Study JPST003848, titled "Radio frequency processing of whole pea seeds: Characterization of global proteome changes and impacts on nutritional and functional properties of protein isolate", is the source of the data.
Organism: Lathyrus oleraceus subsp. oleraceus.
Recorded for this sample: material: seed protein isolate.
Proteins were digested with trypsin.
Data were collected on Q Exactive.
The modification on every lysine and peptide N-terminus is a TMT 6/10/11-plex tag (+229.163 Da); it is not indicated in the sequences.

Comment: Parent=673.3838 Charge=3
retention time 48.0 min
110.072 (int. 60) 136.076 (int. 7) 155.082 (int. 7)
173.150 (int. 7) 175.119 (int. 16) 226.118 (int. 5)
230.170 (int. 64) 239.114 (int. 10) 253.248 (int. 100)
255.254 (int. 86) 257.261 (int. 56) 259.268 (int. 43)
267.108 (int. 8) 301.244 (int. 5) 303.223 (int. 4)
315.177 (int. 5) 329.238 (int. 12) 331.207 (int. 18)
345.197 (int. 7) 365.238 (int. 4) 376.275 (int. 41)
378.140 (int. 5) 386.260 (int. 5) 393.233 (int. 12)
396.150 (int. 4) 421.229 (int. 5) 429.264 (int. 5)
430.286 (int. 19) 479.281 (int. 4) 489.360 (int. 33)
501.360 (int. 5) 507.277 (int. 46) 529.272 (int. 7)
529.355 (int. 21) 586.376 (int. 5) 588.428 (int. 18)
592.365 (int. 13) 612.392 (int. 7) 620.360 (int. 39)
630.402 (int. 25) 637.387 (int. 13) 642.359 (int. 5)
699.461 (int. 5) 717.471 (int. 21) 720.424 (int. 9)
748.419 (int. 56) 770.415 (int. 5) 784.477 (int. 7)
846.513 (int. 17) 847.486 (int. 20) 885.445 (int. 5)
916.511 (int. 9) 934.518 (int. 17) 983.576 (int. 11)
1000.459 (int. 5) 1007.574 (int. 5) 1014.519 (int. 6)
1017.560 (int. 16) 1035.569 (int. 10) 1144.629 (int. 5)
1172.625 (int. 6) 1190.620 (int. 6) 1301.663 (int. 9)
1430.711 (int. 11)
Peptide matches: {"YNLQVSTHEEVLK": "almost certain"}
PTMs: only the fixed ones; Elemental formula: C85[13C]8H150N20[15N]2O27; Calculated mass: 2017.1250 Da; Precursor mass error: +2.3 ppm; Taxon: Pisum sativum; Observed mass: 2017.130 Da; Stretches of unproven order: none
Matched peaks:
110.072 (int. 60)(Imm-H) 136.076 (int. 7)(Imm-Y) 155.082 (int. 7)(?)
173.150 (int. 7)(?) 175.119 (int. 16)(?) 226.118 (int. 5)(?)
230.170 (int. 64)(tag ion) 239.114 (int. 10)(internal-TH) 253.248 (int. 100)(?)
255.254 (int. 86)(?) 257.261 (int. 56)(?) 259.268 (int. 43)(?)
267.108 (int. 8)(internal-HE) 301.244 (int. 5)(?) 303.223 (int. 4)(?)
315.177 (int. 5)(?) 329.238 (int. 12)(?) 331.207 (int. 18)(?)
345.197 (int. 7)(?) 365.238 (int. 4)(a1) 376.275 (int. 41)(y1)
378.140 (int. 5)(internal-HEE-H2O) 386.260 (int. 5)(?) 393.233 (int. 12)(b1)
396.150 (int. 4)(internal-HEE) 421.229 (int. 5)(?) 429.264 (int. 5)(?)
430.286 (int. 19)(?) 479.281 (int. 4)(a2) 489.360 (int. 33)(y2)
501.360 (int. 5)(?) 507.277 (int. 46)(b2) 529.272 (int. 7)(?)
529.355 (int. 21)(?) 586.376 (int. 5)(?) 588.428 (int. 18)(y3)
592.365 (int. 13)(a3) 612.392 (int. 7)(?) 620.360 (int. 39)(b3)
630.402 (int. 25)(?) 637.387 (int. 13)(?) 642.359 (int. 5)(?)
699.461 (int. 5)(y4-H2O) 717.471 (int. 21)(y4) 720.424 (int. 9)(a4)
748.419 (int. 56)(b4) 770.415 (int. 5)(?) 784.477 (int. 7)(?)
846.513 (int. 17)(y5) 847.486 (int. 20)(b5) 885.445 (int. 5)(?)
916.511 (int. 9)(b6-H2O) 934.518 (int. 17)(b6) 983.576 (int. 11)(y6)
1000.459 (int. 5)(?) 1007.574 (int. 5)(a7) 1014.519 (int. 6)(?)
1017.560 (int. 16)(b7-H2O) 1035.569 (int. 10)(b7) 1144.629 (int. 5)(a8)
1172.625 (int. 6)(b8) 1190.620 (int. 6)(?) 1301.663 (int. 9)(b9)
1430.711 (int. 11)(b10)
Another precursor seems to contribute: VTVTPGATDDQIM[Oxidation]DGVR, 3+, precursor 674.01. Ions: 175.119 y1, 331.207 y3, 430.286 b2, 529.355 b3, 630.402 b4, 784.477 b6